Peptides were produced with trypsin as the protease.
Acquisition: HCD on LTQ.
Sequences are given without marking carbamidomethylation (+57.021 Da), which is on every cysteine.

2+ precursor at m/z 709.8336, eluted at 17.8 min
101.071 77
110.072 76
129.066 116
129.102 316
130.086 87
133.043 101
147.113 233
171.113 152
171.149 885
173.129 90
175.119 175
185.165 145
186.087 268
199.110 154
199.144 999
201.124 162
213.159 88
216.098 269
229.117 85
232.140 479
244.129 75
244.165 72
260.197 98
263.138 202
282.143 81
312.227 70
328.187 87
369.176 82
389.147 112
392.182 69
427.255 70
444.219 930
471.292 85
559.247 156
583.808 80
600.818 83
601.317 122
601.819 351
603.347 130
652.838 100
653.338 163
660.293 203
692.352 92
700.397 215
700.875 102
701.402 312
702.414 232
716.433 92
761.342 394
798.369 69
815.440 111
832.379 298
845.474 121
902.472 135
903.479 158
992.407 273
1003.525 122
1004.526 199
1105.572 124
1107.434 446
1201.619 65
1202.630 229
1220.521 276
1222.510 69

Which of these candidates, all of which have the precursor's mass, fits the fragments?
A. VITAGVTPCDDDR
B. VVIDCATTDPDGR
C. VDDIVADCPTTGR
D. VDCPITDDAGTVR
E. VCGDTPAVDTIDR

Result: B, VVIDCATTDPDGR. b and y ions matched to peaks: 4 for A, 13 for B, 3 for C, 2 for D and 2 for E.

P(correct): 99%
Assigned peaks:
199.144  b2
444.219  y4
171.149  a2
232.140  y2
1107.434  y10
761.342  y7
832.379  y8
1220.521  y11
992.407  y9
660.293  y6
175.119  y1
201.124  int. ID-CO
559.247  y5
185.165  int. VI-CO
389.147  int. IDC
133.043  C(cam) immonium
213.159  int. VI
328.187  int. VID
229.117  int. ID
427.255  b4
312.227  b3